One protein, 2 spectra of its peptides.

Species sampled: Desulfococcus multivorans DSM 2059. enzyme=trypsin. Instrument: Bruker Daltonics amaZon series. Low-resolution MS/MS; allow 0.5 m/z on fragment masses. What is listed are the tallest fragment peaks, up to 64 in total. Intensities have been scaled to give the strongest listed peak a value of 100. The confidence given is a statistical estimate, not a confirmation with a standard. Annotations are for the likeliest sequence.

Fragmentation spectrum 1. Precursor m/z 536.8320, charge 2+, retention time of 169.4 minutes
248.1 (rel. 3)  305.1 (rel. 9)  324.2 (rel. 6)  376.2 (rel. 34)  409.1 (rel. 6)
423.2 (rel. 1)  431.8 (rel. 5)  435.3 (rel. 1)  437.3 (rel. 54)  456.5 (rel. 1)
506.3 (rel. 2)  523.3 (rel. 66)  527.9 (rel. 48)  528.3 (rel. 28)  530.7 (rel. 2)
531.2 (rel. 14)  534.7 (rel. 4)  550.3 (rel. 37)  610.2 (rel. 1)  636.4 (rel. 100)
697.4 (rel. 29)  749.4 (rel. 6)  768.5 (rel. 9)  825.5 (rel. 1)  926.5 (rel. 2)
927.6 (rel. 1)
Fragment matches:
ion	m/z
y2	248.1
y3	305.1
y4	376.2
y5	523.3
y6	636.4
y7	749.4
y8++	431.8
b3	324.2
b4	437.3
b5	550.3
b6	697.4
b7	768.5
b8	825.5
b9	926.5
y5-NH3	506.3
a4	409.1
precursor-H2O++	527.9
b9 13C	927.6
Match: [-17.0265]-QVIILFAGTK, 0.99

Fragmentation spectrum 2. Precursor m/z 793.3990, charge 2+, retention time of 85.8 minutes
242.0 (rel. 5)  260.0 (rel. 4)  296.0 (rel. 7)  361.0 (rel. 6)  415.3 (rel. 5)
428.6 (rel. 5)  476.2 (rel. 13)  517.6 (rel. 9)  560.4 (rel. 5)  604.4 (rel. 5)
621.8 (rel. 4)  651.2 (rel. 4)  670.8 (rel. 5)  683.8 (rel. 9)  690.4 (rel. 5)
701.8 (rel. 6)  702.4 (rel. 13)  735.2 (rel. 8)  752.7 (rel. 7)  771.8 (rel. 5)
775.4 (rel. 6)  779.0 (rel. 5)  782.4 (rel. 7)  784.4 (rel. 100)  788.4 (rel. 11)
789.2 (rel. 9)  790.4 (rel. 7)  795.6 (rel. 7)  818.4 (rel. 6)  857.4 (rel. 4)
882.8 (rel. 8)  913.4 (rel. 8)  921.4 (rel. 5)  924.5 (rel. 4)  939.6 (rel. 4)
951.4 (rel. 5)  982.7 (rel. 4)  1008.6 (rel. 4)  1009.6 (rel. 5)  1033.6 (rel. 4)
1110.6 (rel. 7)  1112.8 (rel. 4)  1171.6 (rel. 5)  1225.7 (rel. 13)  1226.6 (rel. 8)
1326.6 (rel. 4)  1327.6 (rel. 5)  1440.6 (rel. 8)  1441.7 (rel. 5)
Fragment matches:
ion	m/z
y2	260.0
y3	361.0
y4	476.2
y5	604.4
y8	951.4
y9	1008.6
y10	1171.6
b4	415.3
b10	1110.6
b11	1225.7
b12	1326.6
b5-H2O	560.4
precursor-H2O++	784.4
b11 13C	1226.6
Match: ALTEYGAEFKDTIK, 0.99

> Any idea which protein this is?
ATP synthase subunit alpha (atpA, S7UXU7).

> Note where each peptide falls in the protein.
QVIILFAGTK (433-442), ALTEYGAEFKDTIK (492-505).

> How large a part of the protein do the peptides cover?
24 of 505 amino acid residues (5%).